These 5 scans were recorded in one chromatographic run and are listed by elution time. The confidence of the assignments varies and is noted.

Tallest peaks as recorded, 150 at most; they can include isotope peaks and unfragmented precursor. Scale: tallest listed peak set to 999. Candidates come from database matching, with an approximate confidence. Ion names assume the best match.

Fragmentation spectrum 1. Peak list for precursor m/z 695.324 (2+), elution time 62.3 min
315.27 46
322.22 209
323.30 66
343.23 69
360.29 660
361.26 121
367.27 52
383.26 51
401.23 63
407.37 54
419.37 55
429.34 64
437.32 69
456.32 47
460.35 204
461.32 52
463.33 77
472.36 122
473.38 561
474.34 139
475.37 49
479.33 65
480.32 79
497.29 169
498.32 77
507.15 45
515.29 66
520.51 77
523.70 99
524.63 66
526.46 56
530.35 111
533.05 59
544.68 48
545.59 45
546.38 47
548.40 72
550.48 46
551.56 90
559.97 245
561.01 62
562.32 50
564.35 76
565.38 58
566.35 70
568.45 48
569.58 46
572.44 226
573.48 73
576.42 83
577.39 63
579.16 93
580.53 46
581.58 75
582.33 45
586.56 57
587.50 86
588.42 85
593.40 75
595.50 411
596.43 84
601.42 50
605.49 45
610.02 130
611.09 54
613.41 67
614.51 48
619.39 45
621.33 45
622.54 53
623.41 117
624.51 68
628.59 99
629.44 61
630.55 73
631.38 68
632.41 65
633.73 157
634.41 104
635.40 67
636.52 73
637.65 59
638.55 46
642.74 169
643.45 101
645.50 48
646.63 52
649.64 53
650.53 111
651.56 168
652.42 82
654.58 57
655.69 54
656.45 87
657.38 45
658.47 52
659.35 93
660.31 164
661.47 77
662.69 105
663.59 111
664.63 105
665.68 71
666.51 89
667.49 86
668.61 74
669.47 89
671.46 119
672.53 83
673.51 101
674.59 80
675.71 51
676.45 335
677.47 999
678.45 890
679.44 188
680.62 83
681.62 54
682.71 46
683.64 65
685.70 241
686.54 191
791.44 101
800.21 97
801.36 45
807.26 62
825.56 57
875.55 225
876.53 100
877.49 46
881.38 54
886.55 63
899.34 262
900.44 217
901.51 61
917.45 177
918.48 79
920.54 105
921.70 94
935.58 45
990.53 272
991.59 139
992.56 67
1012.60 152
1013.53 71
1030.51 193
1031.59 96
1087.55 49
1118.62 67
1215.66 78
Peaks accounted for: 343.23 is y3-NH3, 360.29 is y3, 361.26 is y3 isotope, 383.26 is b4-NH3, 456.32 is y4-NH3, 473.38 is y4, 474.34 is y4 isotope, 497.29 is b5-H2O, 515.29 is b5, 559.97 is y9^2+, 572.44 is y5, 573.48 is y5 isotope, 595.50 is y10^2+, 875.55 is y7, 876.53 is y7 isotope, 917.45 is b8, 918.48 is b8 isotope, 990.53 is y8, 991.59 is y8 isotope, 1012.60 is b9-H2O, 1030.51 is b9, 1031.59 is b9 isotope, 1087.55 is b10, 1118.62 is y9, 1215.66 is b11
Best hit: EAAQDC[Propionamide]EVLGQR
Probability: 75%

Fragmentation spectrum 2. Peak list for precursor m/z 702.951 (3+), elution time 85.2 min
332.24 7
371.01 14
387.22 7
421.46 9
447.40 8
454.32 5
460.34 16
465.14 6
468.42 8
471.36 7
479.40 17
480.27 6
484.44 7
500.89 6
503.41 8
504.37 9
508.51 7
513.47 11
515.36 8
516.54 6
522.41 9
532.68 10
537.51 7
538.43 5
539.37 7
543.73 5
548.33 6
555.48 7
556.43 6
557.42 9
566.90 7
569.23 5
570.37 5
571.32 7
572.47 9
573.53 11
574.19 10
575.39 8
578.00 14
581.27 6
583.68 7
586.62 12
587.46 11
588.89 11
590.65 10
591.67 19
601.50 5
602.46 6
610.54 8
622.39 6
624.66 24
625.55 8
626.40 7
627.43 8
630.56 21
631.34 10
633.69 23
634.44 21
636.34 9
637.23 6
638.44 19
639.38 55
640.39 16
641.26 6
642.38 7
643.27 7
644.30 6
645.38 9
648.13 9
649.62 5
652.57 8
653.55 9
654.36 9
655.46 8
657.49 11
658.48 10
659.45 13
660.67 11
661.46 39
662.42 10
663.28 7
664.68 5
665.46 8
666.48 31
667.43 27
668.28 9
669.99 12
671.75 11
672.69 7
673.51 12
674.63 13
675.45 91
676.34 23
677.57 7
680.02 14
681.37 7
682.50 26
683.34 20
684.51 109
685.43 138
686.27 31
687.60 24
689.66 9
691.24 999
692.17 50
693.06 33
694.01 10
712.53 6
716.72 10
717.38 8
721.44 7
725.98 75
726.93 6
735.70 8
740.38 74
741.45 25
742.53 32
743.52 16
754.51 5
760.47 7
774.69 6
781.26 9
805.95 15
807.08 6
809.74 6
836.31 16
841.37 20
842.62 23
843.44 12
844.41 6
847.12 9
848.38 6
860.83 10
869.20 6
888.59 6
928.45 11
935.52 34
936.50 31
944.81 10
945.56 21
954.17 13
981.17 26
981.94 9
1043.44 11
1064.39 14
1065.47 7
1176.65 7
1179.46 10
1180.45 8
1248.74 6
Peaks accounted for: 639.38 is y5, 640.39 is y5 isotope, 675.45 is b12-H2O^2+, 684.51 is b12^2+, 725.98 is b13-H2O^2+, 740.38 is y6, 741.45 is y6 isotope, 841.37 is y7, 935.52 is b8, 981.17 is b17^2+
Best hit: SLGEC[Carbamidomethyl]C[Propionamide]DVEDSTTC[Carbamidomethyl]FNAK
Probability: 85%

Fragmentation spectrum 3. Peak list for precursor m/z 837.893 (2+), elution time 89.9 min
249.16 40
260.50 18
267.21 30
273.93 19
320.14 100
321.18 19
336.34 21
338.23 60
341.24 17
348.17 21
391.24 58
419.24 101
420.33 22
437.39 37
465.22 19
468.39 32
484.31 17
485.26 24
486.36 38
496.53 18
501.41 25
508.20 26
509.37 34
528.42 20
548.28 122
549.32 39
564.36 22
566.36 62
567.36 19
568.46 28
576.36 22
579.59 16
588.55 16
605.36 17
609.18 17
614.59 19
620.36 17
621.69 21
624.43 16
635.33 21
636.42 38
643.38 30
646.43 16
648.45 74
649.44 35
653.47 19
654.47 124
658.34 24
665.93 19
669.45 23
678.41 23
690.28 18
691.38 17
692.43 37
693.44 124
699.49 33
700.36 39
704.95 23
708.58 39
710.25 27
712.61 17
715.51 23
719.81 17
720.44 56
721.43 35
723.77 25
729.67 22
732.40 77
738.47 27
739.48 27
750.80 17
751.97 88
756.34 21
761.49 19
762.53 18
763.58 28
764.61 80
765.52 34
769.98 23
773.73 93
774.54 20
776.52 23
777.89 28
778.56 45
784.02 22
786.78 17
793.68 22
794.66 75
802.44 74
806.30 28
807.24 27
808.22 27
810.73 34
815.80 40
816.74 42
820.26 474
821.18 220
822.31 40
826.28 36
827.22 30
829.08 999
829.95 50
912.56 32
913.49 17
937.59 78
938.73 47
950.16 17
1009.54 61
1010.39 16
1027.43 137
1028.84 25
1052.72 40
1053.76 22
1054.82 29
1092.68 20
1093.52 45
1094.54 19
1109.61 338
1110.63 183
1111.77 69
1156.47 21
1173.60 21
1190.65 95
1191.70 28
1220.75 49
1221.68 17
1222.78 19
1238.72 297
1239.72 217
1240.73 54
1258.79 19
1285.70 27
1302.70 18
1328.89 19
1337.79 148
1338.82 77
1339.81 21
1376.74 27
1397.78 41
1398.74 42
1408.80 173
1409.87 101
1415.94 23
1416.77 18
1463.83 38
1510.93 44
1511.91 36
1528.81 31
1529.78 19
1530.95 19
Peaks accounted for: no assignments
Best hit: none found

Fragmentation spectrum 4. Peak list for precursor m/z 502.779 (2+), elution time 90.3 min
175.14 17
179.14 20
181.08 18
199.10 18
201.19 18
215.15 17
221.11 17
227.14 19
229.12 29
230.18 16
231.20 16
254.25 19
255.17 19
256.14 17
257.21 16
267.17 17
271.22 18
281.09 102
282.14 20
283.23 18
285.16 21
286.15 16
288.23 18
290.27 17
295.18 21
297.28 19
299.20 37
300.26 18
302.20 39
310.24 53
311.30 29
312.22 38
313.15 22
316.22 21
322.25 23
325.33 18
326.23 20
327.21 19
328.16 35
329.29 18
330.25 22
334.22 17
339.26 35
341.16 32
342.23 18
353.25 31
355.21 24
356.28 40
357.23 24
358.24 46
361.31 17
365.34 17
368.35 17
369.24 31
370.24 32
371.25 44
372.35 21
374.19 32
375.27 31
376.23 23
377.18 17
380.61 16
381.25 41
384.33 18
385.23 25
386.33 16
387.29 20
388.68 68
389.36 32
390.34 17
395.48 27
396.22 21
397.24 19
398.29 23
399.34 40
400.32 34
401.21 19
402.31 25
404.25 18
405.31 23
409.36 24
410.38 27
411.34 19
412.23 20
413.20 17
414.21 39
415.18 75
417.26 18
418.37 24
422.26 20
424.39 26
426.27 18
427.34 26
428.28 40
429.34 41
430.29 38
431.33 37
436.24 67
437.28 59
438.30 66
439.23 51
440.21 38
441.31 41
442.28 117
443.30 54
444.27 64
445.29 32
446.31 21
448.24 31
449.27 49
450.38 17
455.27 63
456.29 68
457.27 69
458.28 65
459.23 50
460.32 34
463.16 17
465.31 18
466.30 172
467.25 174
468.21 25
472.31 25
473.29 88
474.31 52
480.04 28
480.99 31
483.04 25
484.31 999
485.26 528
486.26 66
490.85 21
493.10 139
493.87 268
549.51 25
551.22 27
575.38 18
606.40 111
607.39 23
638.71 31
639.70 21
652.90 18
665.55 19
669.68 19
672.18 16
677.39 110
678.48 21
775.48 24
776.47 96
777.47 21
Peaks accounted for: 229.12 is b2, 310.24 is b3-H2O, 322.25 is y2, 328.16 is b3, 381.25 is b4-H2O, 399.34 is b4, 436.24 is y3, 456.29 is b5, 493.87 is prec-H2O^2+, 606.40 is y5, 607.39 is y5 isotope, 677.39 is y6, 678.48 is y6 isotope, 776.47 is y7, 777.47 is y7 isotope
Best hit: Q[Deamidated]VVAGLNFR
Probability: 99%

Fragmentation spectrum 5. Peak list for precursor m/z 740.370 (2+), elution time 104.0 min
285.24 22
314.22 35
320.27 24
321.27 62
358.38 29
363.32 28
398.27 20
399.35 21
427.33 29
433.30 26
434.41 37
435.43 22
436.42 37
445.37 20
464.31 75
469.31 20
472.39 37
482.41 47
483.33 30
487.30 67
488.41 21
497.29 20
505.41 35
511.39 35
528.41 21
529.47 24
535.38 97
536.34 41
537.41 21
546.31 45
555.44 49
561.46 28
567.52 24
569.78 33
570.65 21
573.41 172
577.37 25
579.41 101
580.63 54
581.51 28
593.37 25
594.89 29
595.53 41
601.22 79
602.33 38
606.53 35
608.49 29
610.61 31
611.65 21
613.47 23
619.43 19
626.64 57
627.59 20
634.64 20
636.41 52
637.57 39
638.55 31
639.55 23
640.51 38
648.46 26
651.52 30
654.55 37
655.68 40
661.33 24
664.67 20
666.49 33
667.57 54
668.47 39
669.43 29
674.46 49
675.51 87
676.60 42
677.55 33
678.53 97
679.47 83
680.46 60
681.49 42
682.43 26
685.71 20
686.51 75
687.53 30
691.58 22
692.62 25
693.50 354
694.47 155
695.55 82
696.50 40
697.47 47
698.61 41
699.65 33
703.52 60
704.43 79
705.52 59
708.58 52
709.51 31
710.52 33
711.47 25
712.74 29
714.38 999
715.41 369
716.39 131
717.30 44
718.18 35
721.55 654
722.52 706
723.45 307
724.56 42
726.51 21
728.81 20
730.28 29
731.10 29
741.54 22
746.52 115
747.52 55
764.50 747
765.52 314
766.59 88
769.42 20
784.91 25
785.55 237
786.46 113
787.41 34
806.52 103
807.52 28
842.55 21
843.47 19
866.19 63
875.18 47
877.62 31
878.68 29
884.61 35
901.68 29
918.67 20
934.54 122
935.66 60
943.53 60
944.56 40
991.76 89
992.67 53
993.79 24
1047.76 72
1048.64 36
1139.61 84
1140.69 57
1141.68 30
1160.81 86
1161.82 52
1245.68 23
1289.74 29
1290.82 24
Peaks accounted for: 321.27 is y3, 434.41 is y4, 535.38 is y5, 536.34 is y5 isotope, 619.43 is y6-NH3, 636.41 is y6, 675.51 is y7-H2O, 676.60 is y7-H2O isotope, 693.50 is y7, 694.47 is y7 isotope, 746.52 is y8-H2O, 764.50 is y8, 765.52 is y8 isotope, 769.42 is b7-H2O, 877.62 is y9
Best hit: QDLMN[Deamidated]IAGTTLSSK
Probability: 30%
Other possibilities: QDLMNIAGTTLSSK via the M+1 peak (15%); Q[Deamidated]DLMNIAGTTLSSK (5%)

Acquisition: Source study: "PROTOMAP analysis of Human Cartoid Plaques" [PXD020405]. The sample under study is from Homo sapiens. Recorded for this sample: material: carotid atherosclerotic plaque tissue; clinical group: carotid atherosclerosis; method: SDS-PAGE in-gel tryptic digest, label-free LC-MS/MS; fraction: gel band 10. Enzymatic digestion was performed using trypsin. Dissociation method: CID. Expect fragment mass errors of up to 0.5 m/z.